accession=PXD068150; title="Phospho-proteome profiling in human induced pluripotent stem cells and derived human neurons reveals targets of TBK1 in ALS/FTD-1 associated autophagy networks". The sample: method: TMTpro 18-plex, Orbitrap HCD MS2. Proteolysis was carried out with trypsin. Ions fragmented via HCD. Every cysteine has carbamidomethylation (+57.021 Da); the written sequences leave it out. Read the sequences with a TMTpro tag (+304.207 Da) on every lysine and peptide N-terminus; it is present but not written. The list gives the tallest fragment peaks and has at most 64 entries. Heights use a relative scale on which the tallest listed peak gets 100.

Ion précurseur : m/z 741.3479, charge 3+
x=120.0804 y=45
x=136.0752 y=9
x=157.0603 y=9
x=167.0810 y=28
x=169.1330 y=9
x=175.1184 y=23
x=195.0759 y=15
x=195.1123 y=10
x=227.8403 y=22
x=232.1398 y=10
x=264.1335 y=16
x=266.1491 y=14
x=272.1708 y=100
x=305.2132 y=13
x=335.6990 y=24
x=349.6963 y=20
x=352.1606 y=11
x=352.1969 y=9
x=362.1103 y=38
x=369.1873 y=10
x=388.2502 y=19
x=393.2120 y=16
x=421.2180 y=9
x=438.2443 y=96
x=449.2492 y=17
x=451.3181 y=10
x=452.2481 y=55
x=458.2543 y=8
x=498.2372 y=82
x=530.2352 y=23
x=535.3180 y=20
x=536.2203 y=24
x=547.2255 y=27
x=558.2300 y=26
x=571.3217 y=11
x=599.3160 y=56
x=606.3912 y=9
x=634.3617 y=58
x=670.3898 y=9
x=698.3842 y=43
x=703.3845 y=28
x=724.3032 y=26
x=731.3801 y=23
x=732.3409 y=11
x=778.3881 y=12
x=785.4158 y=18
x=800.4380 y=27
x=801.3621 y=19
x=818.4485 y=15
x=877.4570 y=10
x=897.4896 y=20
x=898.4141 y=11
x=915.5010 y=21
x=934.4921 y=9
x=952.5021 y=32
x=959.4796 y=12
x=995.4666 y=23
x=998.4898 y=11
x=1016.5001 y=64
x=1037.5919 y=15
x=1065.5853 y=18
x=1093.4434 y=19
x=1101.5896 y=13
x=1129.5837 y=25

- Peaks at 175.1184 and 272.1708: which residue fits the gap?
  A difference of 97.0524 is observed; it matches proline (P), residue mass 97.0528.

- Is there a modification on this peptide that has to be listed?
  Yes, this peptide has oxidation on M1, phosphorylation on S11 and phosphorylation on S15.

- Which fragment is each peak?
  y1 (175.1184), y2 (272.1708), y4 (536.2203), y6 (732.3409), y9 (1093.4434), y9^2+ (547.2255), b1 (452.2481), b2 (599.3160), b3 (698.3842), b4 (785.4158), b6 (959.4796), b7 (1016.5001), b8 (1129.5837), y4-H3PO4 (438.2443), y6-H3PO4 (634.3617), y7-H3PO4 (801.3621), y8-H3PO4 (898.4141), y9-H3PO4 (995.4666), y9-H3PO4^2+ (498.2372), b2-CH4SO (535.3180), b7-CH4SO (952.5021), b7-H2O (998.4898), b8-CH4SO (1065.5853), a2 (571.3217), a3 (670.3898), a8 (1101.5896), PP internal (195.1123), PPS[Phospho] internal (362.1103), PPS[Phospho]PV internal (558.2300), imm F (120.0804), tag ion (305.2132)

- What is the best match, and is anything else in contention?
  M[Oxidation]FVSSSGLPPS[Phospho]PVPS[Phospho]PR
ID confidence: 0.99
Other contenders: none found

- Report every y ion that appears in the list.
  y1, y2, y4, y6 and y9.

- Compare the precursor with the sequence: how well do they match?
  The error is +0.1 ppm relative to the theoretical m/z of 741.3478.

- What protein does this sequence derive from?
  PABIR family member 2 (PABIR2, Q7Z309), residues 127 to 143.